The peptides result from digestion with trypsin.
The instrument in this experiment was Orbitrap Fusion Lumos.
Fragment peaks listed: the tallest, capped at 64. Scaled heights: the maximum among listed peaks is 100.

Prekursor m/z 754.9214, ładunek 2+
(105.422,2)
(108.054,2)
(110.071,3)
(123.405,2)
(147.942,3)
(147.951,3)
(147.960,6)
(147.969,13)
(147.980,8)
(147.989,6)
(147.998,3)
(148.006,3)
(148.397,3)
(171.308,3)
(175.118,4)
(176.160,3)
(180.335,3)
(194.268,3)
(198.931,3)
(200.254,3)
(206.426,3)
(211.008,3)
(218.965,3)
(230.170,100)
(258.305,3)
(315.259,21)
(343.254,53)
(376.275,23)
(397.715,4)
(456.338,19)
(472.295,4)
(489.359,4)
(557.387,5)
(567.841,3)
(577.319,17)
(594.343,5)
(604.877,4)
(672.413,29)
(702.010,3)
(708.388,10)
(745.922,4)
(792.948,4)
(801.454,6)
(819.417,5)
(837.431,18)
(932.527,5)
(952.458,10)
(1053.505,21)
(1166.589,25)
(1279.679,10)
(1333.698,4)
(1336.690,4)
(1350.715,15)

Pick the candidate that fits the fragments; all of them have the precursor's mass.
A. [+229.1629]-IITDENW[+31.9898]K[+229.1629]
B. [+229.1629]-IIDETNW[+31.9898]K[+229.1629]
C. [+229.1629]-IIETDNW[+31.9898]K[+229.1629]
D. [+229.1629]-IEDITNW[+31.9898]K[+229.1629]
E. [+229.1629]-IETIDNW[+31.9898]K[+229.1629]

Select A ([+229.1629]-IITDENW[+31.9898]K[+229.1629]). b and y ions that find a matching peak: 12 for A, 8 for B, 8 for C, 7 for D and 7 for E.

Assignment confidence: 0.90
Annotation:
230.170 cleaved tag
315.259 a1+
343.254 b1+
376.275 y1+
456.338 b2+
557.387 b3+
577.319 y2-NH3+
594.343 y2+
672.413 b4+
708.388 y3+
745.922 precursor-H2O++
801.454 b5+
819.417 y4-H2O+
837.431 y4+
952.458 y5+
1053.505 y6+
1166.589 y7+